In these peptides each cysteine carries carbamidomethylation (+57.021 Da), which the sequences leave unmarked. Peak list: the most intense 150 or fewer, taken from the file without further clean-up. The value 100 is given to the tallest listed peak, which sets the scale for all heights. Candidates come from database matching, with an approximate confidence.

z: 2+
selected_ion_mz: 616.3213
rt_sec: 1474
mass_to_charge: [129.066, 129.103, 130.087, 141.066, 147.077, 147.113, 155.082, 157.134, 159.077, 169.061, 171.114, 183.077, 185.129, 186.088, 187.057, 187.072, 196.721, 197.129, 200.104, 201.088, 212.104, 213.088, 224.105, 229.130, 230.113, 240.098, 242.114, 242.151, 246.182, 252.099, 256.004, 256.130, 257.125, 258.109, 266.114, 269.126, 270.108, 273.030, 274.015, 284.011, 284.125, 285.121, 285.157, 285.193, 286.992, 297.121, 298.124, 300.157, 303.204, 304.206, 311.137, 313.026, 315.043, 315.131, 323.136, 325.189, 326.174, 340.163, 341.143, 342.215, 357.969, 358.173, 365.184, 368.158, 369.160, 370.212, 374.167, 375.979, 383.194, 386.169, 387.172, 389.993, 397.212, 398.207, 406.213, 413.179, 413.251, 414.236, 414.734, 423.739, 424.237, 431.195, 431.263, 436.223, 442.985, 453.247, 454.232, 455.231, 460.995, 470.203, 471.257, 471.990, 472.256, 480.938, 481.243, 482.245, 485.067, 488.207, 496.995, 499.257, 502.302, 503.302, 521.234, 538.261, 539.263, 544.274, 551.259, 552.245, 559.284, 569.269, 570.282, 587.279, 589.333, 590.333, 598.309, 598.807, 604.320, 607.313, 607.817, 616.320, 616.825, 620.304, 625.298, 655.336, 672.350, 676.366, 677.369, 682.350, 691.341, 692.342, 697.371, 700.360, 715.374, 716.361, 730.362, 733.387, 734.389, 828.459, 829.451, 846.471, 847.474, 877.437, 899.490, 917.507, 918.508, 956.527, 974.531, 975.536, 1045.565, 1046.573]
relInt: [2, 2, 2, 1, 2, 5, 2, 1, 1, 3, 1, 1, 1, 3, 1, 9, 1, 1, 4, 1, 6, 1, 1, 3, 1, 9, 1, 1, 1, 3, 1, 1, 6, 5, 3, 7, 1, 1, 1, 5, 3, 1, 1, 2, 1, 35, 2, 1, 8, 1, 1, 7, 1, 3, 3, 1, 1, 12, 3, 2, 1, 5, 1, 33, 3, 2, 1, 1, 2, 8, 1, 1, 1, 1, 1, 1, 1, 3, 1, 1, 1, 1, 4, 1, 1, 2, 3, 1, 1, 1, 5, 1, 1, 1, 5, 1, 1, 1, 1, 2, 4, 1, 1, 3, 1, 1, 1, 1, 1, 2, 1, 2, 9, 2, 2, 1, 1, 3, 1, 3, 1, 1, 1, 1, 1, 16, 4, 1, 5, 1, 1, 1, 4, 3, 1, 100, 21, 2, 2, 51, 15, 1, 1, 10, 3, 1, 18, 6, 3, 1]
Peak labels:
y1 147.113
y2 246.182
y3 303.204
y4 431.263
y5 502.302
y6 589.333
y7 676.366
y8 733.387
y9 846.471
y9 2+ 423.739
y10 917.507
y11 974.531
y12 1045.565
b2 187.072
b3 258.109
b4 315.131
b5 386.169
b6 499.257
y1-H2O 129.103
y1-NH3 130.087
y3-H2O 285.193
y4-H2O 413.251
y4-NH3 414.236
y8-H2O 715.374
y8-NH3 716.361
y9-H2O 828.459
y9-NH3 829.451
y10-H2O 899.490
y11-H2O 956.527
b2-H2O 169.061
b3-H2O 240.098
b4-H2O 297.121
b5-H2O 368.158
b6-H2O 481.243
b7-H2O 538.261
b8-H2O 625.298
a2 159.077
a3 230.113
a5 358.173
a6 471.257
precursor-H2O 2+ 607.313
precursor 2+ 616.320
GA internal 129.066
AL-CO internal 157.134
LG internal 171.114
AL internal 185.129
QG internal 186.088
AQ internal 200.104
GAL internal 242.151
AQG internal 257.125
QGV internal 285.157
SSAQ internal 374.167
b4-H2O 13C 298.124
y3 13C 304.206
b5-H2O 13C 369.160
b5 13C 387.172
y9 2+ 13C 424.237
b6-H2O 13C 482.245
y5 13C 503.302
b7-H2O 13C 539.263
y6 13C 590.333
precursor-H2O 2+ 13C 607.817
precursor 2+ 13C 616.825
y7 13C 677.369
y8 13C 734.389
y9 13C 847.474
y10 13C 918.508
y11 13C 975.536
y12 13C 1046.573
Peptide: Q[Deamidated]GAGALGSSAQGVK 99%
Mods: deamidation on Q1; Molecular formula: C50H86N16O20; Mass error: +6.2 ppm; Explained intensity: 79%; Precursor neutral mass: 1230.628 Da

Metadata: The sample was taken from Homo sapiens. Fragmentation technique: HCD.